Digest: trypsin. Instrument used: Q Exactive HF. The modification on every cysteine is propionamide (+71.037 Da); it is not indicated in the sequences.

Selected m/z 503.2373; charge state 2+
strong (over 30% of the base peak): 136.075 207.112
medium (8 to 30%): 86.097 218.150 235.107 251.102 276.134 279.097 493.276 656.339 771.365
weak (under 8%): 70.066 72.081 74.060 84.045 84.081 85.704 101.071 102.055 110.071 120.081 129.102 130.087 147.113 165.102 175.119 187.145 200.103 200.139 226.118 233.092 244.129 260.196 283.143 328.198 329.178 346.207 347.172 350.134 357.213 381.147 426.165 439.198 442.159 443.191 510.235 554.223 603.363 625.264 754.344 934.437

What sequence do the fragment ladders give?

In neutral form, the 2+ precursor at m/z 503.2373 has a mass of 1004.460 Da.

y-ion ladder, read starting at the C-terminus, from H2O plus a proton (19.018):
y1 147.113: +128.095 = K
y2 218.150: +71.037 = A
y3 346.207: +128.057 = Q
y4 493.276: +147.069 = F
y5 656.339: +163.063 = Y
y6 771.365: +115.026 = D
y7 934.437: +163.072 = Y
MH+ - last y ion: 71.03 = A

b series | from N-terminus | start H+ (1.007):
b2 235.107: +234.100 = a gap consistent with A + Y, or F + S, or H + P
b3 350.134: +115.027 = D

AYDYFQAK matches; calculated mass 1004.460 Da.

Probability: 99%
Fragment assignments:
84.045: Imm-Q-NH3
84.081: Imm-K-NH3
101.071: Imm-Q
120.081: Imm-F
129.102: y1-H2O
130.087: y1-NH3
136.075: Imm-Y
147.113: y1
200.103: internal-QA
200.139: y2-H2O
207.112: a2
218.150: y2
235.107: b2
251.102: internal-YD-CO
276.134: internal-FQ
279.097: internal-YD
328.198: y3-H2O
329.178: y3-NH3
346.207: y3
347.172: internal-FQA
350.134: b3
426.165: internal-DYF
439.198: internal-YFQ
442.159: internal-YDY
493.276: y4
510.235: internal-YFQA
554.223: internal-DYFQ
656.339: y5
754.344: y6-NH3
771.365: y6
934.437: y7